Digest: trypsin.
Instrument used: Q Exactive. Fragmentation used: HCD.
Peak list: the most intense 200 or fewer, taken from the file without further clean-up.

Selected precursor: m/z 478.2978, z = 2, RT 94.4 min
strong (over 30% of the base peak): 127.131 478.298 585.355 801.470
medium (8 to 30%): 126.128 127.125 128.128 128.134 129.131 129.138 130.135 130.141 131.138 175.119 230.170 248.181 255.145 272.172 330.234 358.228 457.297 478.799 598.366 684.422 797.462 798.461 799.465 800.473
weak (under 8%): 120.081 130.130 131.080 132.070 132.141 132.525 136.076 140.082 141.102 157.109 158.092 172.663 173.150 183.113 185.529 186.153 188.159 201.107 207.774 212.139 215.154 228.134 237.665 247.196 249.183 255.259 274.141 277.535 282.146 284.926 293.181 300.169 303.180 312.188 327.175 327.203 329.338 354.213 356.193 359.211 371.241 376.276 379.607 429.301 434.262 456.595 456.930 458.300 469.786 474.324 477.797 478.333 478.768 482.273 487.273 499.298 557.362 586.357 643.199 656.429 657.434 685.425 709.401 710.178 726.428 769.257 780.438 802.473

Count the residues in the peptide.
Residue count: 7.

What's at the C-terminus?
R, arginine.

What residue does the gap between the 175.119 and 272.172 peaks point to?
The gap equals 97.053 and corresponds to proline (P), which has a residue mass of 97.053.

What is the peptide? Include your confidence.
[+229.1629]-QVAGVPR (prob. 95%)

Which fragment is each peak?
478.30 (prec^2) | 585.36 (b4) | 127.13 (reporter ion) | 478.80 (prec^2 13C) | 255.15 (y2-17) | 230.17 (whole tag) | 358.23 (b1) | 129.13 (reporter ion) | 128.13 (reporter ion) | 457.30 (b2) | 130.14 (reporter ion) | 128.13 (reporter ion) | 131.14 (reporter ion) | 129.14 (reporter ion) | 684.42 (b5) | 126.13 (reporter ion) | 130.14 (reporter ion) | 127.13 (reporter ion) | 175.12 (y1) | 272.17 (y2) | 598.37 (y6) | 330.23 (a1) | 557.36 (a4) | 586.36 (b4 13C) | 499.30 (y5) | 228.13 (int VAG) | 354.21 (y3-17) | 158.09 (y1-17) | 458.30 (b2 13C) | 429.30 (a2) | 685.43 (b5 13C) | 656.43 (a5) | 469.79 (prec-17^2) | 482.27 (y5-17) | 657.43 (a5 13C) | 371.24 (y3) | 130.13 (reporter ion) | 327.20 (int VAGV) | 157.11 (y1-18) | 132.14 (reporter ion 13C)

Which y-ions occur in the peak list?
y1, y2, y3, y5 and y6.

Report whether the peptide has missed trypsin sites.
Zero missed sites.

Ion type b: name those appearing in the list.
b1, b2, b4 and b5.

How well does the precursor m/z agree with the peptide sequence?
Using the theoretical m/z of 478.2980, one obtains an error of -0.3 ppm.